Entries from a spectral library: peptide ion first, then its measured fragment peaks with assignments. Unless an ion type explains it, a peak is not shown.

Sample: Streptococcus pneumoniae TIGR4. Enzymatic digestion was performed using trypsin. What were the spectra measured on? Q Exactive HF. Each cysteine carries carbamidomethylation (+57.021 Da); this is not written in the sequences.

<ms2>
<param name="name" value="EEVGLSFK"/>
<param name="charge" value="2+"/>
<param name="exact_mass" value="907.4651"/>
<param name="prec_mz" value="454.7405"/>
<mz>72.081 86.097 120.080 130.086 143.118 147.113 171.113 231.097 241.081 258.146 259.092 294.179 340.150 381.211 551.317</mz>
<RelativeIntensity>1.00 0.34 0.13 0.16 0.12 0.41 0.08 0.28 0.23 0.11 0.12 0.22 0.15 0.57 0.60</RelativeIntensity>
<ion>"V immonium" "L/I immonium" "F immonium" "y1-NH3" "internal GL-CO" "y1" "internal GL" "a2" "b2-H2O" "internal GLS" "b2" "y2" "b3-H2O" "y3" "y5"</ion>
</ms2>
P(correct): 0.99

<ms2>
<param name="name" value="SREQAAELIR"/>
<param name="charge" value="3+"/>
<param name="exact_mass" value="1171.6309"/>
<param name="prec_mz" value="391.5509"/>
<mz>86.097 175.118 288.198 373.182 401.282 501.244 530.331 601.367</mz>
<RelativeIntensity>0.58 1.00 0.24 0.32 0.64 0.42 0.57 0.40</RelativeIntensity>
<ion>"L/I immonium" "y1" "y2" "b3" "y3" "b4" "y4" "y5"</ion>
</ms2>
P(correct): 0.99